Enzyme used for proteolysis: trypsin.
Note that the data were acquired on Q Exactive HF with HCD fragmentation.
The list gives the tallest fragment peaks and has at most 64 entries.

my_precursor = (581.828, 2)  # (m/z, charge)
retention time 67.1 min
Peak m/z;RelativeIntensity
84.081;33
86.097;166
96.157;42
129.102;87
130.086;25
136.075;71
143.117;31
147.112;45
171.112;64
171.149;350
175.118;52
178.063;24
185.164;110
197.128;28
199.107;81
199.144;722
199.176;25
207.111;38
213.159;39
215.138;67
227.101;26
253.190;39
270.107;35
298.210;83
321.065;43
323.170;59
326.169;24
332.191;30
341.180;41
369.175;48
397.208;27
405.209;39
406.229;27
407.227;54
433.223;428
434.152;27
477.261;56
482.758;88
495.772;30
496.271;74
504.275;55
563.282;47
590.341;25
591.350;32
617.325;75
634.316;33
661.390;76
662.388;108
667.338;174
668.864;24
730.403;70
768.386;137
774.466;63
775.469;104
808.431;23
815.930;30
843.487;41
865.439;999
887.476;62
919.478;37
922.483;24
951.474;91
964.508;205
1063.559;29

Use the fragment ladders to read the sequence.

Neutral precursor mass: 1161.641 Da, from m/z 581.828 at charge 2+.

y ladder, read from the C-terminal end, beginning with water plus a proton (19.018):
y1 175.118: +156.100 = R
y3 405.209: +230.091 = tentatively E + T, or M + V, order unknown
y4 504.275: +99.066 = V
y5 667.338: +163.063 = Y
y6 768.386: +101.048 = T
y7 865.439: +97.053 = P
y8 964.508: +99.069 = V
The gap from the last y ion to the whole peptide (MH+) is 198.14, which corresponds to a gap consistent with V + V

Series: b; read from: N-terminus; start: a proton (1.007):
b2 199.144: +198.137 = a gap consistent with V + V
b3 298.210: +99.066 = V

The steps fix {198.137}VPTYV{230.091}R, where a mass stands for residues that they leave open.

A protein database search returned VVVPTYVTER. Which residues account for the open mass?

The gap of 198.137 is VV, calculated 198.137.
The gap of 230.091 is TE, calculated 230.090.
Calculated mass 1161.639 Da; observed 1161.641 Da.

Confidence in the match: 99%
Peak assignments: 175.118 [y1] | 405.209 [y3] | 504.275 [y4] | 667.338 [y5] | 768.386 [y6] | 865.439 [y7] | 433.223 [y7^2] | 964.508 [y8] | 482.758 [y8^2] | 199.144 [b2] | 298.210 [b3] | 171.149 [a2] | 171.112 [internal PT-28] | 197.128 [internal VP] | 199.107 [internal PT] | 136.075 [immonium Y]